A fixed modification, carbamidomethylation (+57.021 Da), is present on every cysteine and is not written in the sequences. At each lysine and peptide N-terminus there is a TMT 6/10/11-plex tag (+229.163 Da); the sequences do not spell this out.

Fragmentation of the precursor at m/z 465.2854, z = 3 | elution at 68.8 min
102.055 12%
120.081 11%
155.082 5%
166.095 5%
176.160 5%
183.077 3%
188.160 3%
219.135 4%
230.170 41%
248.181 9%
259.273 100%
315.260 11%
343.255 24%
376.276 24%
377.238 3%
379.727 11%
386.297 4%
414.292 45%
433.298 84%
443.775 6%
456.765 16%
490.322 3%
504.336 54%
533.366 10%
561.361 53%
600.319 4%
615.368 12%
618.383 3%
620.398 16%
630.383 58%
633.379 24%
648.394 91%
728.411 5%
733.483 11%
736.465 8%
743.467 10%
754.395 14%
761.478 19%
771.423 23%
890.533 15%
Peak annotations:
376.276 y1
433.298 y2
504.336 y3
633.379 y4
343.255 b1
414.292 b2
561.361 b3
648.394 b4
761.478 b5
615.368 y4-H2O
630.383 b4-H2O
743.467 b5-H2O
315.260 a1
386.297 a2
533.366 a3
620.398 a4
733.483 a5
102.055 imm. E
120.081 imm. F
230.170 whole tag
Ranked matches:
* IAFSLEAGK | almost certain, 99%
Elemental formula: C59[13C]8H110N12[15N]2O17
Monoisotopic mass: 1392.8382 Da
Mass error: -2.8 ppm
Bond coverage: 8 of 8
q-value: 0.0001
Protein match: Surfactin synthase subunit 1 (srfAA, P27206)
Residues: 2310-2318
Residues whose order the peaks leave open: none

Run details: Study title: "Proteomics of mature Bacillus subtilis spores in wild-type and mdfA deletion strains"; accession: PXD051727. Species sampled: Bacillus subtilis PY79. The sample: strain: PY79; material: mature spores; extract: high pH reversed-phase peptide fraction; fraction: 6. Peptides were generated by digestion with trypsin. Source instrument: Orbitrap Fusion.